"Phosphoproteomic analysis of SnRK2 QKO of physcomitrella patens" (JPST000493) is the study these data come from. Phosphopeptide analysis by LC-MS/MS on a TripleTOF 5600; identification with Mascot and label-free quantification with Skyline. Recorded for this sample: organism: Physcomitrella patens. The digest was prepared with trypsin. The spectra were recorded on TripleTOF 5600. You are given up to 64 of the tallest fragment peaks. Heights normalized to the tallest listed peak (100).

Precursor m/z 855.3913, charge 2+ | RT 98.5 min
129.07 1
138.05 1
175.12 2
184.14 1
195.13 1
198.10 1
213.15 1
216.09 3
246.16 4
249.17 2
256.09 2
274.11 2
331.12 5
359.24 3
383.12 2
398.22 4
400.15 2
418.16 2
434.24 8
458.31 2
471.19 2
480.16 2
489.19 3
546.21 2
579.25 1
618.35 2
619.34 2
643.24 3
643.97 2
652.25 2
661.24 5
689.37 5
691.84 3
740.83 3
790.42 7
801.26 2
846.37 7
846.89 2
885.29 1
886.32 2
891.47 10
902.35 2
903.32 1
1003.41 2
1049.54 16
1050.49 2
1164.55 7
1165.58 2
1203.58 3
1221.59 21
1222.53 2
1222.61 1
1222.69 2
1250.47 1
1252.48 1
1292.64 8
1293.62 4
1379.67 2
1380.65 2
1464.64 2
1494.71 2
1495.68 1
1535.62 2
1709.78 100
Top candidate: TNDSAGDGTTTAC(+57.02)VLAR
ID confidence: secure, 99%
Formula: C66H112N22O29S; Calculated monoisotopic mass: 1708.7686 Da; Residues the ladder does not order: T1-N2, G8-T9
Ions assigned:
129.07 1 ?
138.05 1 ?
175.12 2 y1+
184.14 1 ?
195.13 1 ?
198.10 1 ?
213.15 1 ?
216.09 3 b2+
246.16 4 y2+
249.17 2 ?
256.09 2 ?
274.11 2 ?
331.12 5 ?
359.24 3 y3+
383.12 2 ?
398.22 4 ?
400.15 2 b4-H2O+
418.16 2 b4+
434.24 8 ?
458.31 2 y4+
471.19 2 b5-H2O+
480.16 2 ?
489.19 3 b5+
546.21 2 b6+
579.25 1 ?
618.35 2 y5+
619.34 2 ?
643.24 3 b7-H2O+
643.97 2 ?
652.25 2 ?
661.24 5 b7+
689.37 5 y6+
691.84 3 ?
740.83 3 ?
790.42 7 y7+
801.26 2 ?
846.37 7 precursor-H2O++
846.89 2 precursor-NH3++
885.29 1 ?
886.32 2 ?
891.47 10 y8+
902.35 2 b10-H2O+
903.32 1 b10-NH3+
1003.41 2 b11-H2O+
1049.54 16 y10+
1050.49 2 ?
1164.55 7 y11+
1165.58 2 ?
1203.58 3 y12-H2O+
1221.59 21 y12+
1222.53 2 ?
1222.61 1 ?
1222.69 2 ?
1250.47 1 ?
1252.48 1 b13+
1292.64 8 y13+
1293.62 4 ?
1379.67 2 y14+
1380.65 2 ?
1464.64 2 b15+
1494.71 2 y15+
1495.68 1 ?
1535.62 2 ?
1709.78 100 precursor+